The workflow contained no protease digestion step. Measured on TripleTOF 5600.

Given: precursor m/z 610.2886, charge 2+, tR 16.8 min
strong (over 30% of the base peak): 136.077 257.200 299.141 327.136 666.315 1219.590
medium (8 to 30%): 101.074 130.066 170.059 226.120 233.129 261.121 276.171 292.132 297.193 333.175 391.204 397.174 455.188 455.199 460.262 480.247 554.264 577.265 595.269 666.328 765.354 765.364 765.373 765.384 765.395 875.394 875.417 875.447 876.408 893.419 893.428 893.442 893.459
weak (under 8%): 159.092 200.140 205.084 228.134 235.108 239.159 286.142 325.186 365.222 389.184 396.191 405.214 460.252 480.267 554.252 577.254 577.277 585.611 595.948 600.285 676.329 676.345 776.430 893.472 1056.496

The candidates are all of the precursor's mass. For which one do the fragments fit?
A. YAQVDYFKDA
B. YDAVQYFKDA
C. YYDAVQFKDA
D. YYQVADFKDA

D, peptide YYQVADFKDA.

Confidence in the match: 99%
Assignments: 136.077 imm Y, 200.140 internal QV-CO, 205.084 y2, 228.134 internal QV, 276.171 internal FK, 286.142 internal VAD, 292.132 internal YQ, 299.141 a2, 327.136 b2, 333.175 y3, 455.188 b3, 480.247 y4, 554.264 b4, 577.265 y5-H2O, 595.269 y5, 666.315 y6, 765.373 y7, 875.417 y8-H2O, 876.408 y8-NH3, 893.442 y8, 1056.496 y9